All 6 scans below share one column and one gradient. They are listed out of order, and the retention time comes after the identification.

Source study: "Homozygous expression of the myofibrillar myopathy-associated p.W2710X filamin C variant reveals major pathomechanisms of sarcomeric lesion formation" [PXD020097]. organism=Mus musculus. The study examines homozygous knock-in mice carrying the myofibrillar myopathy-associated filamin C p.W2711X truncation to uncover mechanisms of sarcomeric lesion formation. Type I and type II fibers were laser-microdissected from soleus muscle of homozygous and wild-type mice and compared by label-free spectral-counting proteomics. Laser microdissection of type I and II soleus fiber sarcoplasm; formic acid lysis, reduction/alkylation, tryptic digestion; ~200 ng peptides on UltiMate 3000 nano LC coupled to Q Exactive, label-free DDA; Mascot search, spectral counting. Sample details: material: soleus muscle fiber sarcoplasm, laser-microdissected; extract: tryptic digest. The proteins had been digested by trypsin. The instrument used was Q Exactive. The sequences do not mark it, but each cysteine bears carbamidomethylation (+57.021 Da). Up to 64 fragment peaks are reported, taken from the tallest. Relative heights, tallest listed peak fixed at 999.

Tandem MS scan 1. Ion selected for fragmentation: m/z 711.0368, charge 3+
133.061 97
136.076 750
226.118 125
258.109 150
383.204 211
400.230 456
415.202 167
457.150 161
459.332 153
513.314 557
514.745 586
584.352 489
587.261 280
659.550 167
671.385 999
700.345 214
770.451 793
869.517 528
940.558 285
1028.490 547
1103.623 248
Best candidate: QNCALLEQAYAVVSALPQR (firm)
Labelled peaks:
m/z 400.23: y3
m/z 513.31: y4
m/z 584.35: y5
m/z 671.39: y6
m/z 770.45: y7
m/z 869.52: y8
m/z 940.56: y9
m/z 1103.62: y10
m/z 587.26: b5
m/z 700.35: b6
m/z 1028.49: b9
m/z 383.20: y3-NH3
m/z 457.15: b4-NH3
m/z 226.12: PQ internal
m/z 258.11: EQ internal
m/z 136.08: Imm-Y
Eluted at 93.6 min

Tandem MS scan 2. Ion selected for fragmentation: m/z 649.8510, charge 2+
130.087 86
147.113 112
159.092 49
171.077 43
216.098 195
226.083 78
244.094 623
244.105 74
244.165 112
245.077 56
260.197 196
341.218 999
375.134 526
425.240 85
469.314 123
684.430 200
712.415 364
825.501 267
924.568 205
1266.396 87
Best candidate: NEMVIGWKPPK (firm)
Labelled peaks:
m/z 147.11: y1
m/z 244.17: y2
m/z 341.22: y3
m/z 469.31: y4
m/z 712.42: y6
m/z 825.50: y7
m/z 924.57: y8
m/z 244.09: b2
m/z 375.13: b3
m/z 130.09: y1-NH3
m/z 226.08: b2-H2O
m/z 216.10: a2
m/z 159.09: Imm-W
Eluted at 48.2 min

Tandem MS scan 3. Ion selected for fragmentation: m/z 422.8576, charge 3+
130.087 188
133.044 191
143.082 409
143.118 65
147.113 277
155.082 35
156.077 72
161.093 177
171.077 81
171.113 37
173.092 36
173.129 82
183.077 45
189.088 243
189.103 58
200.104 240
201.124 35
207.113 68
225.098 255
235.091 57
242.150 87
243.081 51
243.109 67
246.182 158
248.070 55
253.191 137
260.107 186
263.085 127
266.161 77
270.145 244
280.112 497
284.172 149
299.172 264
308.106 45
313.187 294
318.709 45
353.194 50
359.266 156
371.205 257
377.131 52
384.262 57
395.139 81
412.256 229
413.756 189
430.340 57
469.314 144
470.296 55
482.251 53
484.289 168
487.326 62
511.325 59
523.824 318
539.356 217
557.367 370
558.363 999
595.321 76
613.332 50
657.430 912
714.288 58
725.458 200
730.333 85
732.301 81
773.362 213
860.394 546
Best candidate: VCFSCELSHK (firm)
Labelled peaks:
m/z 147.11: y1
m/z 284.17: y2
m/z 371.21: y3
m/z 484.29: y4
m/z 613.33: y5
m/z 773.36: y6
m/z 860.39: y7
m/z 260.11: b2
m/z 130.09: y1-NH3
m/z 266.16: y2-H2O
m/z 353.19: y3-H2O
m/z 595.32: y5-H2O
m/z 133.04: Imm-C(cam)
Eluted at 32.2 min

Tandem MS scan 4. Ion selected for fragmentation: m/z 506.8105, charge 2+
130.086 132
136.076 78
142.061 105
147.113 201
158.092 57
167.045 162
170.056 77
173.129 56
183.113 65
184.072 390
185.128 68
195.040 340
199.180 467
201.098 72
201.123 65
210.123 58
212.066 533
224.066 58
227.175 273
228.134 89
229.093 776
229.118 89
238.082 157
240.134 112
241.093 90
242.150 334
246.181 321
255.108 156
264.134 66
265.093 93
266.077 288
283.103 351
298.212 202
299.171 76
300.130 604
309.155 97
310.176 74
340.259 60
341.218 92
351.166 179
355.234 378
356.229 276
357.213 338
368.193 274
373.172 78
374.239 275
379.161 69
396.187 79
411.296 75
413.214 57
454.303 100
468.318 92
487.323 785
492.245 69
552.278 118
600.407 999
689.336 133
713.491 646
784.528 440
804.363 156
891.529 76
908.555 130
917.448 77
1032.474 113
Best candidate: NNALLLQVK (firm)
Labelled peaks:
m/z 147.11: y1
m/z 246.18: y2
m/z 374.24: y3
m/z 487.32: y4
m/z 600.41: y5
m/z 713.49: y6
m/z 784.53: y7
m/z 229.09: b2
m/z 300.13: b3
m/z 413.21: b4
m/z 130.09: y1-NH3
m/z 356.23: y3-H2O
m/z 357.21: y3-NH3
m/z 212.07: b2-NH3
m/z 283.10: b3-NH3
m/z 396.19: b4-NH3
m/z 201.10: a2
m/z 185.13: AL internal
m/z 228.13: QV internal
m/z 242.15: LQ internal
m/z 298.21: ALL internal
m/z 299.17: NAL internal
m/z 340.26: LLL internal
m/z 341.22: LQV internal
m/z 355.23: LLQ internal
m/z 411.30: ALLL internal
m/z 454.30: LLQV internal
m/z 468.32: LLLQ internal
Probably mixed in: LLGSLDIDHNQYK (3+, m/z 505.93): b2 227.18, y2 310.18, y4 552.28, y5 689.34, y6 804.36, y7 917.45, y8 1032.47
Eluted at 50.9 min

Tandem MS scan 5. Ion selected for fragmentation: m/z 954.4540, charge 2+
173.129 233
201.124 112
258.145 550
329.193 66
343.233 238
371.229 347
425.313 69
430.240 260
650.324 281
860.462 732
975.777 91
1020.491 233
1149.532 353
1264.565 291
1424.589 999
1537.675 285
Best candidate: SLGLICDECPIGYTGPR (firm)
Labelled peaks:
m/z 329.19: y3
m/z 430.24: y4
m/z 650.32: y6
m/z 860.46: y8
m/z 1020.49: y9
m/z 1149.53: y10
m/z 1264.57: y11
m/z 1424.59: y12
m/z 1537.68: y13
m/z 201.12: b2
m/z 258.15: b3
m/z 371.23: b4
m/z 173.13: a2
m/z 343.23: a4
Eluted at 71.8 min

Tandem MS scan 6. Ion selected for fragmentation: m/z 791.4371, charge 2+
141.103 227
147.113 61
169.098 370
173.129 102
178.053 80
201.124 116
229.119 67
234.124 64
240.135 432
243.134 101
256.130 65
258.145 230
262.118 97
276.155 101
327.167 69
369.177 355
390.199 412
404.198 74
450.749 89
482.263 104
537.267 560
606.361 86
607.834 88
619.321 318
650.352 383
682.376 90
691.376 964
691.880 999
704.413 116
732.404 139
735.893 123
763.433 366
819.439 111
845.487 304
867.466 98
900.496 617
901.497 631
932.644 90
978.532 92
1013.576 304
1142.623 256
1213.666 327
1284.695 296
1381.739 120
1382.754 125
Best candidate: LSPAAELHLIFNEK (firm)
Labelled peaks:
m/z 147.11: y1
m/z 276.16: y2
m/z 390.20: y3
m/z 537.27: y4
m/z 650.35: y5
m/z 763.43: y6
m/z 900.50: y7
m/z 450.75: y7^2+
m/z 1013.58: y8
m/z 1142.62: y9
m/z 1213.67: y10
m/z 1284.70: y11
m/z 1381.74: y12
m/z 691.38: y12^2+
m/z 201.12: b2
m/z 682.38: b7
m/z 819.44: b8
m/z 258.15: y2-H2O
m/z 173.13: a2
m/z 141.10: PA-CO internal
m/z 169.10: PA internal
m/z 234.12: FN-CO internal
m/z 240.14: PAA internal
m/z 243.13: EL internal
m/z 256.13: SPA internal
m/z 262.12: FN internal
m/z 327.17: SPAA internal
m/z 369.18: PAAE internal
m/z 482.26: PAAEL internal
m/z 619.32: PAAELH internal
m/z 691.88: y12^2+ isotope
m/z 901.50: y7 isotope
m/z 1382.75: y12 isotope
Eluted at 71.6 min